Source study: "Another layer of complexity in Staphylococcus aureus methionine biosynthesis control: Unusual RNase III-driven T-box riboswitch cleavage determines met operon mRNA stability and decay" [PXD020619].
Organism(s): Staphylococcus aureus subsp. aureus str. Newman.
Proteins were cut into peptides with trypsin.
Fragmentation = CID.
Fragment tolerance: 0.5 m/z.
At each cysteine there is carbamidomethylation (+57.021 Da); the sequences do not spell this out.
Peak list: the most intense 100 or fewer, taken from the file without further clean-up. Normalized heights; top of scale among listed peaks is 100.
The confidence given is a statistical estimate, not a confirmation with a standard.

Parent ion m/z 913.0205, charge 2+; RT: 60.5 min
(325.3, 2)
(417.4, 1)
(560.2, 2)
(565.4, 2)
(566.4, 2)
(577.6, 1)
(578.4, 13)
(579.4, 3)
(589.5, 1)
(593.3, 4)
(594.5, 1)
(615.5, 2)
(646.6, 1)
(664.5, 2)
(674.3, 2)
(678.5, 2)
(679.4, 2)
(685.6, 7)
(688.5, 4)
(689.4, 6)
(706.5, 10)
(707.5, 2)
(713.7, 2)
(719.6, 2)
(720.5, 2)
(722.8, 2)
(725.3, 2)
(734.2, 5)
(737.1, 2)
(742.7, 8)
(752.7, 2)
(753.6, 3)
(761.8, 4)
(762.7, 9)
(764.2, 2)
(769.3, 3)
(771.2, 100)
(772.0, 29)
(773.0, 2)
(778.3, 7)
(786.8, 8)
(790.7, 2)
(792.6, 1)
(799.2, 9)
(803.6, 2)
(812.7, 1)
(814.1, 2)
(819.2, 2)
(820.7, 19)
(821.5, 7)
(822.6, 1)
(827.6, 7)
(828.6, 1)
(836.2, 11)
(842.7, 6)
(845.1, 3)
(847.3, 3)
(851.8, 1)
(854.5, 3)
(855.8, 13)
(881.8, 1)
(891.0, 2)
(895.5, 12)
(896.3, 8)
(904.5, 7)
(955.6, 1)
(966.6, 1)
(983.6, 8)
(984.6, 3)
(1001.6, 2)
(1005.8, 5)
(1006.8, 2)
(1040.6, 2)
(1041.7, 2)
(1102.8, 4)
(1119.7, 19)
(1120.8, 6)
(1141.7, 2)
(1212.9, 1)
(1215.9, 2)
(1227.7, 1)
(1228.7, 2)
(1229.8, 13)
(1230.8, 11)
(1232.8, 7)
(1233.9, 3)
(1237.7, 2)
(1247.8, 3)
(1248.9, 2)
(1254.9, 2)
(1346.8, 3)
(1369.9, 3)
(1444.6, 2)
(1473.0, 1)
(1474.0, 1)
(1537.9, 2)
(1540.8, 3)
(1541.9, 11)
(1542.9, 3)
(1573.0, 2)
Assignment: DIINHLNYK(+8)QPQVVK(+8), very high, 99%
Calculated monoisotopic mass: 1824.0229 Da
Precursor mass error: +2.0 ppm
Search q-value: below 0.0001
Protein match: Transcriptional regulator SarA (sarA, A6QES8)
Residues: 55-69
Species: Staphylococcus aureus
What each peak is: 565.4 = a5 | 578.4 = y5 | 579.4 = y5 M+1 | 593.3 = b5 | 678.5 = a6 | 685.6 = y11++ | 706.5 = b6 or y6 | 742.7 = y12++ | 786.8 = b13++ | 799.2 = y13++ | 803.6 = b7-NH3 | 836.2 = b14++ | 842.7 = y7 | 855.8 = y14++ | 983.6 = b8 | 984.6 = b8 M+1 | 1005.8 = y8 | 1006.8 = y8 M+1 | 1119.7 = y9 or b9 | 1229.8 = b10-H2O | 1230.8 = b10-H2O M+1 | 1232.8 = y10 | 1233.9 = y10 M+1 | 1247.8 = b10 | 1248.9 = b10 M+1 | 1369.9 = y11